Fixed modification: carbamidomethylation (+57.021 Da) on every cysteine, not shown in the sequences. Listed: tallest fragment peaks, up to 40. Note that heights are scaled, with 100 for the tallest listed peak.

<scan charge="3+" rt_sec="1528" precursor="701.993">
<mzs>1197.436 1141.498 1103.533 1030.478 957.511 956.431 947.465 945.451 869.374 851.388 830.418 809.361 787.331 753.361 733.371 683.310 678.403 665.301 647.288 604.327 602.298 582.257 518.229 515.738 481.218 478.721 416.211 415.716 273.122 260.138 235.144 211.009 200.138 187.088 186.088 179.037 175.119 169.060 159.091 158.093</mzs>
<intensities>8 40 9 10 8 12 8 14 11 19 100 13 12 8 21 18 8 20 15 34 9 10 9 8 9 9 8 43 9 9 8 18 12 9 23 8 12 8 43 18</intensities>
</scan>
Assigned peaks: 158.093 -> a2 | 169.060 -> b2-NH3 | 175.119 -> y1 | 186.088 -> b2 | 273.122 -> a3 | 415.716 -> y7^2 | 604.327 -> y5 | 733.371 -> y6 | 787.331 -> b7 | 830.418 -> y7 | 945.451 -> y8 | 956.431 -> b18-H2O^2 | 1103.533 -> y10 | 1141.498 -> b11-H2O
Candidate: NADNKEDLTSADPEGQIMR
Match probability: 0.90
Modified residues: none | Calculated monoisotopic mass: 2102.9539 Da | Explained intensity: 53% | Cleavages seen: 8 of 18 | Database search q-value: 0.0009 | Stretches of unproven order: N1-A2, D3-D7, L8-T9, S10-A11, G15-M18

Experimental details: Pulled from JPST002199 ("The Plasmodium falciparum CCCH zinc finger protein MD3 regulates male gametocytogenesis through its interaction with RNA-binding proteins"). Sample conditions: organism: Plasmodium falciparum. Proteins were cut into peptides with trypsin. Spectra were acquired by HCD fragmentation.